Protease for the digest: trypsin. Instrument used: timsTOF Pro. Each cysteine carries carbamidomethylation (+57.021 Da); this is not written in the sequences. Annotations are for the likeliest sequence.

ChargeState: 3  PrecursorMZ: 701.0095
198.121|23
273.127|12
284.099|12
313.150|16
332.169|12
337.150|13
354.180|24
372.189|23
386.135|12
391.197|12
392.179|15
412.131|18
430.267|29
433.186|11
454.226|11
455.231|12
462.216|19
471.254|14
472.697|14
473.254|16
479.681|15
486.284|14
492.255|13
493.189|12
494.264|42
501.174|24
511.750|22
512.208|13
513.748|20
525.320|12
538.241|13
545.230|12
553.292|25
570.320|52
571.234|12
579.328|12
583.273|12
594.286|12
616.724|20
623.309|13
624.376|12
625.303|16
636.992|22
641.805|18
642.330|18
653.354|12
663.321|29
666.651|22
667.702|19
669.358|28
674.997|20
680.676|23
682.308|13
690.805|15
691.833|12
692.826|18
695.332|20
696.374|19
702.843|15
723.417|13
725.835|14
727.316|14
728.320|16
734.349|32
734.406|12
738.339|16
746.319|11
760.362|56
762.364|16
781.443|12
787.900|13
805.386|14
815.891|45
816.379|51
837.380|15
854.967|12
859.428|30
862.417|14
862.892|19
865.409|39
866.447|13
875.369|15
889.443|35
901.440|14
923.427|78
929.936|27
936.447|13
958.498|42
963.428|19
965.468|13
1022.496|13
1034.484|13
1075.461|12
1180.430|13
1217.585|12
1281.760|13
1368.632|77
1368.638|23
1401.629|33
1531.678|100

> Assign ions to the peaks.
494.264 is y4, 623.309 is y5 +E, 760.362 is y6 +H, 923.427 is y7 +Y, 462.216 is y7 2+, 1022.496 is y8 +V, 511.750 is y8 2+, 1368.632 is y11 +SCV, 1531.678 is y12 +Y, 815.891 is y13 2+ +V, 865.409 is y14 2+ +V, 929.936 is y15 2+ +E, 372.189 is b3 +NKE, 471.254 is b4 +V, 570.320 is b5 +V, 430.267 is y4-CH4SO, 859.428 is y7-CH4SO, 958.498 is y8-CH4SO, 354.180 is b3-H2O, 454.226 is b4-NH3, 553.292 is b5-NH3, 963.428 is b8-NH3, 695.332 is precursor-NH3 3+, 501.174 is internal HESM[+15.9949]

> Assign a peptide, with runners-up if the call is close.
NKEVVYSCVVYHESM[+15.9949]IK, 99%

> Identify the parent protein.
Ig-like domain-containing protein (A0A8C7Q3V6, Oncorhynchus mykiss), residues 260 to 276; number of other genes with the same peptide: 4.

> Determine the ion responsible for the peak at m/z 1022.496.
The ion y8 gives the peak at m/z 1022.496; it corresponds to the last 8 residues (VYHESMIK), charge 1+.

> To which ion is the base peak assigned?
The signal at m/z 1531.678 is annotated y12: the last 12 residues (YSCVVYHESMIK), charge 1+.